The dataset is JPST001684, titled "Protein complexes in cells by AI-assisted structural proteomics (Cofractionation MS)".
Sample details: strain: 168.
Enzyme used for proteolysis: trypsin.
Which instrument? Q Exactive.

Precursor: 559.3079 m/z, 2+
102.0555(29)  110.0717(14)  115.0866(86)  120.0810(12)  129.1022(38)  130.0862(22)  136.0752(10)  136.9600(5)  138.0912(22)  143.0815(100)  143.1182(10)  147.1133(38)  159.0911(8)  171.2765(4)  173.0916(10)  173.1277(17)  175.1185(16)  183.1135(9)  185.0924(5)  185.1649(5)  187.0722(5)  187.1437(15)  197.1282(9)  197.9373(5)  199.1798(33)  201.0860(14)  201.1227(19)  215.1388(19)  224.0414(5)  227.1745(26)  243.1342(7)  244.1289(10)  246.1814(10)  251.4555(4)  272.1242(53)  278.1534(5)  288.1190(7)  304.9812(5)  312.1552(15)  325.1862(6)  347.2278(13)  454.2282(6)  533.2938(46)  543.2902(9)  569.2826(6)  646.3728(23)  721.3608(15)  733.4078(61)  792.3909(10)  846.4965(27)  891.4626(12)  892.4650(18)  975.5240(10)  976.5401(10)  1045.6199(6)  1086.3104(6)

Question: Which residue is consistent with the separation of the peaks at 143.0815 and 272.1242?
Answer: The difference is 129.0427, which corresponds to glutamate (E), residue mass 129.0426.

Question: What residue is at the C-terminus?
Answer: It is lysine (K).

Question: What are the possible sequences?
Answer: AAELSLGETVK, probability 99%

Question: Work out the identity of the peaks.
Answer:
- 102.0555: imm E
- 115.0866: a2
- 129.1022: y1-H2O
- 130.0862: y1-NH3
- 143.0815: b2
- 147.1133: y1
- 173.0916: internal-AE-CO
- 173.1277: internal-LS-CO
- 183.1135: internal-LS-H2O
- 187.0722: internal-GE
- 201.0860: internal-AE
- 201.1227: internal-LS
- 215.1388: internal-EL-CO
- 243.1342: internal-EL
- 244.1289: a3
- 246.1814: y2
- 272.1242: b3
- 288.1190: internal-GET
- 347.2278: y3
- 454.2282: b5-H2O
- 533.2938: y5
- 646.3728: y6
- 733.4078: y7
- 846.4965: y8
- 975.5240: y9

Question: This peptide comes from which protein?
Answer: Sulfate adenylyltransferase (sat, O34764), residues 85 to 95.

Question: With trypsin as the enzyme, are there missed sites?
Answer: Count: 0.

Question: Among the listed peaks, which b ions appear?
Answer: b2 and b3.